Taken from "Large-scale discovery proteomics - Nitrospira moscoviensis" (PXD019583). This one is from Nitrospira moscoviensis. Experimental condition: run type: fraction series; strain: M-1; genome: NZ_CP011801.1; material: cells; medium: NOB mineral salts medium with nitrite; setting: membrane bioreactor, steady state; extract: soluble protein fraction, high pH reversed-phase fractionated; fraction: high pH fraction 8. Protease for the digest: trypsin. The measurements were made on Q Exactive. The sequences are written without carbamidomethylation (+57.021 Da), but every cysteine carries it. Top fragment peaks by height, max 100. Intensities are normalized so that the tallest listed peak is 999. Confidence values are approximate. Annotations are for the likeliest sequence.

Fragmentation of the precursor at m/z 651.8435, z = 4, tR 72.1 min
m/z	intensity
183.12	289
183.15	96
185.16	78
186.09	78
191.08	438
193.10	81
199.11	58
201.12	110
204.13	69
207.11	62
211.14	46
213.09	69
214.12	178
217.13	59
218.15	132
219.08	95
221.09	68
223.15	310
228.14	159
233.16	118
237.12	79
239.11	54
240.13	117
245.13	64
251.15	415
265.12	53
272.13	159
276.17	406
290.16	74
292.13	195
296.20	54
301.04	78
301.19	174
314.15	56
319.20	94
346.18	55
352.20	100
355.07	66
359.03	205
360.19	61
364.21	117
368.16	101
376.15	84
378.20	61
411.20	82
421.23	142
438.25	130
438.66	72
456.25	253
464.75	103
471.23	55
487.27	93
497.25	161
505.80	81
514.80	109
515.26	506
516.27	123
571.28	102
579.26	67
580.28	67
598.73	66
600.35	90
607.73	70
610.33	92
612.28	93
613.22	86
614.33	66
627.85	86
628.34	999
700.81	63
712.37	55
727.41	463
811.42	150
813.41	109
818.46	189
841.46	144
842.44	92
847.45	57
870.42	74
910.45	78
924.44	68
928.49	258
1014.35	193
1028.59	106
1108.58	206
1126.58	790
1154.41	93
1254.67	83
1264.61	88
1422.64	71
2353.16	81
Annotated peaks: 218.15 is y2; 319.20 is y3; 456.25 is y4; 571.28 is y5; 928.49 is y8; 464.75 is y8^2; 1126.58 is y10; 1254.67 is y11; 627.85 is y11^2; 811.42 is y14^2; 251.15 is b2; 352.20 is b3; 515.26 is b4; 628.34 is b5; 727.41 is b6; 364.21 is b6^2; 841.46 is b7; 421.23 is b7^2; 201.12 is y2-17; 301.19 is y3-18; 438.25 is y4-18; 1108.58 is y10-18; 497.25 is b4-18; 610.33 is b5-18; 223.15 is a2; 600.35 is a5; 186.09 is int NA; 193.10 is int GY-28; 199.11 is int PT; 214.12 is int VN; 217.13 is int PF-28; 221.09 is int GY; 237.12 is int TY-28; 239.11 is int HT; 245.13 is int PF; 265.12 is int TY; 276.17 is int FK; 292.13 is int AGY; 314.15 is int NAAG; 368.16 is int GYF; 378.20 is int ITY
Top hit: HITYLVNAAGYFKPTPFLDHTAK [0.99]
Formula: C124H182N30O32 | Precursor mass error: -3.4 ppm | Explained intensity: 61% | Protein match: Putative 3-oxoacyl-(Acyl-carrier-protein) reductase (NITMOv2_4239, A0A0K2GI21) | Position in protein: 82-104 | Order not fixed by the main ion series: H1-I2, G10-F12, P14-T15, P16-L18, A22-K23